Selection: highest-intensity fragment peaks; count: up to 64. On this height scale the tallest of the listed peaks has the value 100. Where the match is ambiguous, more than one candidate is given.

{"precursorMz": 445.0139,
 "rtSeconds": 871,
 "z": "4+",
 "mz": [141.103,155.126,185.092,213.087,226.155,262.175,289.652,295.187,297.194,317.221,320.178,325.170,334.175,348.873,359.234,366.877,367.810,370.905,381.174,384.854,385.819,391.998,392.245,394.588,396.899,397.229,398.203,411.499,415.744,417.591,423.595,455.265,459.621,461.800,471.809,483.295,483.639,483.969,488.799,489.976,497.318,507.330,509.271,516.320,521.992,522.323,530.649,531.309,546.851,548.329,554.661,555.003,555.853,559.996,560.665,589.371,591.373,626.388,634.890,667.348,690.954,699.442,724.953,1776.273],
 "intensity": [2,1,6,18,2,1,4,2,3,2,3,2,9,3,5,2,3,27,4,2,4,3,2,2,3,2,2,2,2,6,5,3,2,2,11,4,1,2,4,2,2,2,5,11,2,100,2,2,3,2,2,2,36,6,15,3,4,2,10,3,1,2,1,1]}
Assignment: PDPAKSAPAPKKGSKKAV
Match confidence: confident
PTMs: none; Mass error: +0.4 ppm; Matched intensity: 76%; Bond coverage: 12 of 17; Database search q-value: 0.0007; Order not shown by the fragments: P10-K11, G13-K15, K16-V18
Fragment annotation: y3 at 317.221 | y6 at 589.371 | y6++ at 295.187 | y7++ at 359.234 | y9++ at 471.809 | y10++ at 507.330 | y11++ at 555.853 | y11+++ at 370.905 | y12++ at 591.373 | y12+++ at 394.588 | y13++ at 634.890 | y13+++ at 423.595 | y15+++ at 489.976 | y16+++ at 522.323 | y17+++ at 560.665 | b2 at 213.087 | b4 at 381.174 | b5 at 509.271 | b7 at 667.348 | b7++ at 334.175 | b12+++ at 396.899 | y11-H2O++ at 546.851 | b6-H2O++ at 289.652 | b7-H2O++ at 325.170 | a2 at 185.092 | int(PK) at 226.155 | int(PAK) at 297.194 | int(PAKSA) at 455.265

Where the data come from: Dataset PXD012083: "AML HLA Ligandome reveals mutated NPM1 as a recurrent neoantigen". Origin (species): Homo sapiens. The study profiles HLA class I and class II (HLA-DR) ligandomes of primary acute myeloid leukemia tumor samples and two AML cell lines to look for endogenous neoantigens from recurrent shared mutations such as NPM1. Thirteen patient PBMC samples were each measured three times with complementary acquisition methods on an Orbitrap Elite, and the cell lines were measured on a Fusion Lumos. Experimental condition: material: peripheral blood mononuclear cells; clinical group: acute myeloid leukemia; extract: HLA-bound peptides (immunoprecipitation). No protease was added before measurement. The peptide ions were fragmented by CID.